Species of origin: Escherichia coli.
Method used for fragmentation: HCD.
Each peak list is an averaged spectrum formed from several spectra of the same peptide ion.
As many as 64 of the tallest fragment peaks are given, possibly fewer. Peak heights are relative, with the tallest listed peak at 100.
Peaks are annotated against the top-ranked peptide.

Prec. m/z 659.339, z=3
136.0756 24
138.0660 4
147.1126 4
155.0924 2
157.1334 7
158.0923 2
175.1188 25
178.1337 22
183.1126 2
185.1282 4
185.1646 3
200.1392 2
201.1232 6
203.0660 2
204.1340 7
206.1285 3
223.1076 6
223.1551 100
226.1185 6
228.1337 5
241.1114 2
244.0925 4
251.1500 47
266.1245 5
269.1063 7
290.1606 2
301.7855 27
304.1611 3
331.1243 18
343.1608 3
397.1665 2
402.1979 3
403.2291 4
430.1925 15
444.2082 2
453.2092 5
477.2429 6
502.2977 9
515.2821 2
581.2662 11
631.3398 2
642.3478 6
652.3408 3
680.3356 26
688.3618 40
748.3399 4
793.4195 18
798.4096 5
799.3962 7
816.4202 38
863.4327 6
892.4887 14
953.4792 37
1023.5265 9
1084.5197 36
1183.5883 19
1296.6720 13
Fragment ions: y1 at 175.1188, y2 at 304.1611, y3 at 403.2291, y4 at 502.2977, y5 at 631.3398, y6 at 688.3618, y7 at 816.4202, y8 at 953.4792, y8²⁺ at 477.2429, y9 at 1084.5197, y10 at 1183.5883, y11 at 1296.6720, y15²⁺ at 863.4327, b2 at 251.1500, b4 at 453.2092, b5 at 581.2662, b6 at 680.3356, b7 at 793.4195, b8 at 892.4887, b9 at 1023.5265, y1-NH3 at 158.0923, y7-H2O at 798.4096, y7-NH3 at 799.3962, a2 at 223.1551, a6 at 652.3408, int IS-H2O at 183.1126, int QV-CO at 200.1392, int IS at 201.1232, int SD at 203.0660, int QV at 228.1337, int MH-CO at 241.1114, int DQ at 244.0925, int HQ at 266.1245, int MH at 269.1063, int SDQ at 331.1243, int DQV at 343.1608, int MHQ at 397.1665, int SDQV at 430.1925, int ISDQ at 444.2082
ID: HISDQVLVMHQGEVVER (secure)
Formula: C84H138N26O27S
Calculated monoisotopic mass: 1974.9945 Da
Protein: Putrescine export system ATP-binding protein SapF (sapF, P0AAH8)
Protein positions: 216-232
Protein's organism: Escherichia coli